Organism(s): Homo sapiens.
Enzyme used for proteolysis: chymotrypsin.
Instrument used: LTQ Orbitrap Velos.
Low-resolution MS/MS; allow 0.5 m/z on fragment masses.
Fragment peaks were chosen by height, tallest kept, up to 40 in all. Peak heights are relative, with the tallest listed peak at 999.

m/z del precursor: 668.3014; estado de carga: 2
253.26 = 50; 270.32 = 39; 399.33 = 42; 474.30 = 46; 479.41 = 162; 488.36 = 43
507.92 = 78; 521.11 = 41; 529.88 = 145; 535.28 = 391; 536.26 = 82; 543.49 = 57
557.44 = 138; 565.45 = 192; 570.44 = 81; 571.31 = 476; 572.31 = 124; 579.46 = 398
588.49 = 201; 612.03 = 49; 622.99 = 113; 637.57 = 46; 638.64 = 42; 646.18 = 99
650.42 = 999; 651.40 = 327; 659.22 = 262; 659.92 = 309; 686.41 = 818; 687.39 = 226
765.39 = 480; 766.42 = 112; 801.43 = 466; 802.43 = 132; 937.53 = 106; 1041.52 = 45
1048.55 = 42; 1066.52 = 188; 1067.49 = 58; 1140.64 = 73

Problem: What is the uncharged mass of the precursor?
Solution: 1334.588 Da, where the mass equals 2 times (m/z − 1.00728).

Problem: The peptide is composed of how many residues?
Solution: 11 residues in total.

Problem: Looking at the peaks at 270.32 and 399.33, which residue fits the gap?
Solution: The spacing of 129.01 matches glutamate (E), whose residue mass is 129.04.

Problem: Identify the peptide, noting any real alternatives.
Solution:
1. IREGDDDRTVC(cam), 0.99

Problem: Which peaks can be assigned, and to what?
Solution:
* 253.26 = b2-NH3
* 270.32 = b2
* 399.33 = b3
* 479.41 = b8(2+)
* 529.88 = b9(2+)
* 535.28 = y4
* 536.26 = y4 M+1
* 543.49 = a5
* 571.31 = b5
* 572.31 = b5 M+1
* 579.46 = b10(2+)
* 612.03 = y10(2+)
* 650.42 = y5
* 651.40 = y5 M+1
* 659.22 = precursor-H2O(2+)
* 686.41 = b6
* 687.39 = b6 M+1
* 765.39 = y6
* 766.42 = y6 M+1
* 801.43 = b7
* 802.43 = b7 M+1
* 937.53 = y8
* 1041.52 = b9-NH3
* 1048.55 = y9-H2O
* 1066.52 = y9
* 1067.49 = y9 M+1
* 1140.64 = b10-NH3

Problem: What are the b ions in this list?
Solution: b2, b3, b5, b6, b7, b8, b9 and b10.